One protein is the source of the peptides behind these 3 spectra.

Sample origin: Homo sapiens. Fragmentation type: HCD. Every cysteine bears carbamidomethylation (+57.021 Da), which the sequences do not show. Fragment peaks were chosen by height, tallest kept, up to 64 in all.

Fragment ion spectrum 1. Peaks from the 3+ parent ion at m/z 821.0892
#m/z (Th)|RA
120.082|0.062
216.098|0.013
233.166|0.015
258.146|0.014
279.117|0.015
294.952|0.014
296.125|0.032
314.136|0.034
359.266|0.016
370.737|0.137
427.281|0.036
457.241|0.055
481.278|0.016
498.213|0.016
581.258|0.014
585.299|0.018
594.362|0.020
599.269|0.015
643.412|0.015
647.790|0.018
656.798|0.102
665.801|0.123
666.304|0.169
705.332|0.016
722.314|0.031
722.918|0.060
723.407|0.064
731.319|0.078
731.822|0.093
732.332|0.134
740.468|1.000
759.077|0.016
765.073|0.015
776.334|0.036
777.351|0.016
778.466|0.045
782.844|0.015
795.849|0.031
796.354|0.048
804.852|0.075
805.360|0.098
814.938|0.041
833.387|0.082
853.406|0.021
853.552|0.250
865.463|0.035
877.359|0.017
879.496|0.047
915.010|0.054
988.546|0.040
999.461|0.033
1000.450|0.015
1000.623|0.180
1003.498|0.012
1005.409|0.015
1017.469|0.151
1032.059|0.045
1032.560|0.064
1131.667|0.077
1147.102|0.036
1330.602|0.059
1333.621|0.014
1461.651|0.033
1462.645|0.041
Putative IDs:
1. AVSQAQM[Oxidation]TPSPSEMFIPANVVLK | very high, 99%
Assigned peaks:
ion	m/z
F immonium	120.082
int SQ	216.098
b(3)	258.146
int MF	279.117
int PSE-18	296.125
int PSE	314.136
y(3)	359.266
y(7)(2+)	370.737
y(8)(2+)	427.281
b(5)	457.241
int PANVV	481.278
b(6)	585.299
int PANVVL	594.362
y(6)	643.412
int PSEMFI	705.332
b(7)	732.332
y(7)	740.468
y(15)(2+)	814.938
b(8)	833.387
y(8)	853.552
y(16)(2+)	865.463
b(10)-18	999.461
b(10)-17	1000.450
y(9)	1000.623
b(10)	1017.469
y(10)	1131.667
b(13)	1330.602
b(14)	1461.651
b(14)+i	1462.645

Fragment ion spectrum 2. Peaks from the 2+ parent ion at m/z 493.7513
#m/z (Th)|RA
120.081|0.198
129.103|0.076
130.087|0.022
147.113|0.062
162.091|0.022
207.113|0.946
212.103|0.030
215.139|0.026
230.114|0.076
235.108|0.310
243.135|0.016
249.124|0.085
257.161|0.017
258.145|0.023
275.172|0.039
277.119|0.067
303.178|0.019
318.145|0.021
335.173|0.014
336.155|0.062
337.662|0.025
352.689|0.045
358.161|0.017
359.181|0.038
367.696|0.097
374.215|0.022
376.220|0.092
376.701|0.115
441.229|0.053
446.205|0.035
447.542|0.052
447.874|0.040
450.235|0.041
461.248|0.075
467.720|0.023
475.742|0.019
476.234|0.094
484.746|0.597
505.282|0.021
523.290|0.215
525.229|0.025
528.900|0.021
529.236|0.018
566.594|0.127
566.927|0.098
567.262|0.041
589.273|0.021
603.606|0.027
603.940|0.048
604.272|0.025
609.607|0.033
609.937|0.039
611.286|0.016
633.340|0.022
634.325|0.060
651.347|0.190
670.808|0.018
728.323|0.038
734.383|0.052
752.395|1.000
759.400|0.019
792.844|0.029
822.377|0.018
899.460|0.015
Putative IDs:
1. SFTQFTQK | very high, 99%
Assigned peaks:
ion	m/z
F immonium	120.081
y(1)-18	129.103
y(1)-17	130.087
y(1)	147.113
a(2)	207.113
int TQ-18	212.103
int TQ	230.114
b(2)	235.108
int FT	249.124
y(2)-18	257.161
y(2)-17	258.145
y(2)	275.172
b(3)-18	318.145
b(3)	336.155
y(6)-18(2+)	367.696
y(3)	376.220
y(6)(2+)	376.701
y(7)-18(2+)	441.229
b(4)-18	446.205
y(7)(2+)	450.235
prec-18(2+)	484.746
y(4)-18	505.282
y(4)	523.290
b(5)	611.286
y(5)-18	633.340
y(5)-17	634.325
y(5)	651.347
y(6)-18	734.383
y(6)	752.395
b(7)-18	822.377
y(7)	899.460

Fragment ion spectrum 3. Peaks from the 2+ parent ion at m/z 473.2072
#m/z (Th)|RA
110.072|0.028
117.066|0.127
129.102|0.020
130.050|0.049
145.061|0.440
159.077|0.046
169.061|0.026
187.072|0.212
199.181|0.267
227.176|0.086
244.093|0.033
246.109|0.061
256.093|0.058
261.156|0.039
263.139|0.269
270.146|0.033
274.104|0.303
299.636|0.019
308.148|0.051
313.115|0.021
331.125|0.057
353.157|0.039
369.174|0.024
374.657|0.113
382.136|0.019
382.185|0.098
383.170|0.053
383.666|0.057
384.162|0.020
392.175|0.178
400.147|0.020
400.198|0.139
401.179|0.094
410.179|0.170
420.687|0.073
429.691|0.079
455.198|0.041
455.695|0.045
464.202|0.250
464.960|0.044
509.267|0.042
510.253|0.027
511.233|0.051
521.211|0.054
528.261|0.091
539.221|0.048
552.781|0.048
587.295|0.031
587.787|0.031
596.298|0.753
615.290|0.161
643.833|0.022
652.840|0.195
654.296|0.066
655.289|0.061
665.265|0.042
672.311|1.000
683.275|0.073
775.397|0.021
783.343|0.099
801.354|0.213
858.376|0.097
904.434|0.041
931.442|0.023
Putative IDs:
1. SGEGSQHPF | very high, 99%
Assigned peaks:
ion	m/z
H immonium	110.072
a(2)	117.066
b(2)	145.061
int GE-28	159.077
int GE-18	169.061
int GE	187.072
int GEG	244.093
a(3)	246.109
b(3)-18	256.093
y(2)	263.139
b(3)	274.104
y(5)-17(2+)	299.636
y(5)(2+)	308.148
b(4)-18	313.115
b(4)	331.125
int SQH	353.157
y(3)-18	382.185
y(7)-18(2+)	392.175
b(5)-18	400.147
y(3)	400.198
y(7)(2+)	401.179
int GSQH	410.179
y(8)-18(2+)	420.687
y(8)(2+)	429.691
prec-18(2+)	464.202
y(4)-17	511.233
y(4)	528.261
y(5)	615.290
y(6)-18	654.296
y(6)-17	655.289
b(7)-18	665.265
y(6)	672.311
b(7)	683.275
y(7)-18	783.343
y(7)	801.354
y(8)	858.376

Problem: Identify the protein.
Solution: Protein Hikeshi (HIKESHI, Q53FT3).

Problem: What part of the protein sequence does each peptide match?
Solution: SGEGSQHPF (89-97), SFTQFTQK (137-144), AVSQAQMTPSPSEMFIPANVVLK (157-179).

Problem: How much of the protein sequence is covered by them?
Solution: They account for 40 of the protein's 197 residues (20%).